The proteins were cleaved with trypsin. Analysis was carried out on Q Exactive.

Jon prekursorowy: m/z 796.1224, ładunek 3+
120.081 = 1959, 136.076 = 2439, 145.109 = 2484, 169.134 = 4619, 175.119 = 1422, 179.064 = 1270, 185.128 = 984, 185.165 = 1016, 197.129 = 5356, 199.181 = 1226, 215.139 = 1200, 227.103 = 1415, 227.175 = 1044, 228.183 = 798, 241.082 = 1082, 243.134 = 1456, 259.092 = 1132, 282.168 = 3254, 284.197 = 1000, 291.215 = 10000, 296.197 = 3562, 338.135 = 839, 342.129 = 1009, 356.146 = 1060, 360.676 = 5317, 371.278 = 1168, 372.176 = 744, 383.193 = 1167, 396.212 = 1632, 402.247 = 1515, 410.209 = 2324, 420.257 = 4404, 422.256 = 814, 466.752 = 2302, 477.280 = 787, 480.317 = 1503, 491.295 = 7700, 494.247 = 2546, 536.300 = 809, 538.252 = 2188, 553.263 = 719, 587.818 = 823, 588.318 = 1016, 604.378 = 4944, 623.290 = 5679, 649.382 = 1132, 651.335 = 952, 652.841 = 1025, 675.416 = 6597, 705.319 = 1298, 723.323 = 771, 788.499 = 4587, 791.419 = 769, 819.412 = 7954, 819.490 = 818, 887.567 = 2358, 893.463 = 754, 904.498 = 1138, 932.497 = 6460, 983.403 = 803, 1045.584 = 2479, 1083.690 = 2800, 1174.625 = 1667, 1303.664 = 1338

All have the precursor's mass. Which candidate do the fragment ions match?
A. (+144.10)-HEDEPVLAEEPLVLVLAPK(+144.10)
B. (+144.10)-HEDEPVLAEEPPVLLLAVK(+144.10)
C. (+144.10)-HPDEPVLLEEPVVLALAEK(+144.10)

Chosen: C ((+144.10)-HPDEPVLLEEPVVLALAEK(+144.10)). Counting the matched b and y ions gives 2 for A, 2 for B and 20 for C.

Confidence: very strong
Peak assignments: 145.11 is whole tag, 169.13 is int. PV-CO, 185.13 is int. LA, 197.13 is int. PV, 199.18 is int. LL-CO, 215.14 is int. LE-CO, 227.10 is int. EP, 227.18 is int. LL, 241.08 is int. EE-H2O, 243.13 is int. LE, 259.09 is int. EE, 282.17 is b1, 284.20 is int. VLA, 291.22 is y1, 296.20 is int. PVV, 338.14 is int. EEP-H2O, 342.13 is int. PDE, 356.15 is int. EEP, 360.68 is b5++, 372.18 is int. LEE, 402.25 is y2-H2O, 410.21 is b6++, 420.26 is y2, 466.75 is b7++, 480.32 is int. PVVLA, 491.30 is y3, 494.25 is b3, 538.25 is int. PDEPV, 587.82 is b9++, 588.32 is b9++ iso1, 604.38 is y4, 623.29 is b4, 651.34 is int. PDEPVL, 675.42 is y5, 788.50 is y6, 791.42 is a6, 819.41 is b6, 887.57 is y7, 904.50 is a7, 932.50 is b7, 1045.58 is b8, 1083.69 is y9, 1174.63 is b9, 1303.66 is b10